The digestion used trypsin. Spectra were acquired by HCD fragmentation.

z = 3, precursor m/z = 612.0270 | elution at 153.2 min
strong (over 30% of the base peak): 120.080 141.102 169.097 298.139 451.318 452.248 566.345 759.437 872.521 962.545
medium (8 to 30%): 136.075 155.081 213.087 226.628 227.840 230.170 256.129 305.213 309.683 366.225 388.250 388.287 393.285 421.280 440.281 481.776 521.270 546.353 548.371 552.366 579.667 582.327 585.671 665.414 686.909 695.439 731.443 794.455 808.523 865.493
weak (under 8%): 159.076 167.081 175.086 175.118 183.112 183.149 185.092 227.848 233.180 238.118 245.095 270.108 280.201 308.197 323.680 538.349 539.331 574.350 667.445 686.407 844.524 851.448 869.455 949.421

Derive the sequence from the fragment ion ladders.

Taking the precursor at m/z 612.0270 with its charge of 3+, we get a neutral mass of 1833.059 Da.

The y series goes from the C-terminus, and its starting value is water plus a proton (19.018):
y1 451.318: +432.300 = K(+304.21)
y2 566.345: +115.027 = D
y3 665.414: +99.069 = V
y4 794.455: +129.041 = E
y5 865.493: +71.038 = A
y6 962.545: +97.052 = P
MH+ - last y ion: 871.52 = a stretch that the mass alone does not identify

Stepping through the b ions from the N-terminus, beginning from a proton (1.007):
b1 452.248: +451.241 = M(+15.99) with the terminal +304.21
b(n) 759.437: +307.189 = a stretch that the mass alone does not identify
b(n) 872.521: +113.084 = L/I

Together the steps give [+304.2071]-M[+15.9949][307.189]LPAEVDK[+304.2071], with each open stretch written as its mass. L = Leu or Ile.

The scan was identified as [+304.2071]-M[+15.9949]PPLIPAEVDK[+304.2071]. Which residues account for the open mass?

The gap of 307.189 is PPL, calculated 307.190.
Calculated mass 1833.057 Da; observed 1833.059 Da.

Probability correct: 0.99
Fragment matches: 298.139 (int. PAE) | 305.213 (cleaved tag) | 308.197 (int. PPL) | 421.280 (int. PPLI) | 451.318 (y1) | 452.248 (b1) | 481.776 (y6^2) | 566.345 (y2) | 665.414 (y3) | 695.439 (b4-CH4SO) | 731.443 (a4) | 759.437 (b4) | 794.455 (y4) | 808.523 (b5-CH4SO) | 844.524 (a5) | 865.493 (y5) | 872.521 (b5) | 962.545 (y6)